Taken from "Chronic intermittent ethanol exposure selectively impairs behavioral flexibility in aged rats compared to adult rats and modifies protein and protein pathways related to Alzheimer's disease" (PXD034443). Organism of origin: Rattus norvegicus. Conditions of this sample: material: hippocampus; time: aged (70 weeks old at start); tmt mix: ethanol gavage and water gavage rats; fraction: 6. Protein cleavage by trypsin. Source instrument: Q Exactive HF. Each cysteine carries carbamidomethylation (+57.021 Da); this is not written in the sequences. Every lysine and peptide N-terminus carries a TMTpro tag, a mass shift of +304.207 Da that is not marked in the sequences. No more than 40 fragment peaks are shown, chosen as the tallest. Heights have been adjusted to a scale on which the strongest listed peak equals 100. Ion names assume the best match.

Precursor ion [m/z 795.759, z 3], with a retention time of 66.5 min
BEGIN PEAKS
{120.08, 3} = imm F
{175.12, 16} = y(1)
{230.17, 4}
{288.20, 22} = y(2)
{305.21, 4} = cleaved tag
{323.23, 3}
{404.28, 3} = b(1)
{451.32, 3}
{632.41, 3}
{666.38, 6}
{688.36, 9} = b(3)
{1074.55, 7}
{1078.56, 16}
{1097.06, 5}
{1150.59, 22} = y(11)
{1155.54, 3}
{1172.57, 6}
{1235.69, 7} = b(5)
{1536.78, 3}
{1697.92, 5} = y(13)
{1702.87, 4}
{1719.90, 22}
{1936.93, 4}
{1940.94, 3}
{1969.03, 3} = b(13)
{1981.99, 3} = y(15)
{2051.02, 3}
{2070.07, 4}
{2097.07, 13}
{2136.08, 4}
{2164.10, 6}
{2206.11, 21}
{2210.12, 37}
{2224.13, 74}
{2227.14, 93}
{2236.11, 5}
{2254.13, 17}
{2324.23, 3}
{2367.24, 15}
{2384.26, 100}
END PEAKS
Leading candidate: VFDKDGNGYISAAELR with a sodium ion in place of a proton (+21.982 Da) (unlocalised)
ID confidence: low
Precursor neutral mass: 2384.255 Da